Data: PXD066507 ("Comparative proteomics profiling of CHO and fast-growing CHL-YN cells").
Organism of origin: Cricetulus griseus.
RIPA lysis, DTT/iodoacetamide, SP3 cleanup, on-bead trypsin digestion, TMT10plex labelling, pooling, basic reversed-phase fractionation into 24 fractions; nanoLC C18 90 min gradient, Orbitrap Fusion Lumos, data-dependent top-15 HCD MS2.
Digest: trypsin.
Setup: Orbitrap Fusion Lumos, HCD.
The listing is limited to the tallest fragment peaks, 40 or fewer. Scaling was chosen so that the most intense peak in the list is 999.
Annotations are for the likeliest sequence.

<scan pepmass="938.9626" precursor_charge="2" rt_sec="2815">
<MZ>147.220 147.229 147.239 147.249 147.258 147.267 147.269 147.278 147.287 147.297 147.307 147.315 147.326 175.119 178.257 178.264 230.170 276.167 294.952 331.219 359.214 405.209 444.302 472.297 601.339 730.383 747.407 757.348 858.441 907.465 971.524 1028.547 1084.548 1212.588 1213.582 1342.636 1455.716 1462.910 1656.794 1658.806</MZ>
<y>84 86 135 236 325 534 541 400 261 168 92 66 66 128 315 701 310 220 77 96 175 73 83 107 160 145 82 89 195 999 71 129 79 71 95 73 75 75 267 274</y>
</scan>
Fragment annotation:
ion	m/z
y1	175.119
y2	276.167
y3	405.209
b1	359.214
b2	472.297
b3	601.339
b4	730.383
b5	858.441
b6	971.524
b7	1028.547
y11-CH4SO	1212.588
a1	331.219
a2	444.302
whole tag	230.170
y11-CH4SO M+1	1213.582
Shortlist:
1) [+229.1629]-ELEEQLGPM[+15.9949]AEETR, 99%
Modified residues: a TMT 6/10/11-plex tag on the N-terminus and oxidation on M9; Chemical formula: C75[13C]4H130N19[15N]O30S; Precursor error: +1.0 ppm; Share of listed intensity explained: 25%; Cleavages seen: 10 of 13; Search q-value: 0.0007